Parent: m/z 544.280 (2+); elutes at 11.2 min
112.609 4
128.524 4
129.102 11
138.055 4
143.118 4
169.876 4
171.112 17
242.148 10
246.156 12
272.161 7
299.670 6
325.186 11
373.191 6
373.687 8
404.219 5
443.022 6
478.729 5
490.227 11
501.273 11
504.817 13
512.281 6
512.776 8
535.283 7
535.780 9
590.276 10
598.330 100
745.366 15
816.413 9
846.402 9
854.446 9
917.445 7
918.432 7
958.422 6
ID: VATAM(+15.99)PPGTAR
How sure: near certain
Other possibilities: n/a
PTMs: oxidation on M5; Monoisotopic mass: 1086.5492 Da; Backbone bonds with an ion: 7 of 10; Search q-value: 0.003; Neutral mass: 1086.545 Da; Residues whose order the peaks leave open: V1-A2, G8-T9, A10-R11
Marked peaks:
246.156,y2 +AR
404.219,y4 +GT
501.273,y5 +P
598.330,y6 +P
299.670,y6^2
745.366,y7 +M(+15.99)
373.191,y7^2
816.413,y8 +A
917.445,y9 +T
171.112,b2 +VA
272.161,b3 +T
490.227,b5 +AM(+15.99)
325.186,b4-18
143.118,a2
512.281,precursor-64^2
535.283,precursor-18^2
535.780,precursor-18^2 13C

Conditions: The sample material stems from Homo sapiens. Sample details: material: cells; strain: AGS gastric cancer cell line; extract: 3-10 kDa ultrafiltration fraction. Digestion of the proteins employed trypsin. Data were collected on Orbitrap Fusion Lumos.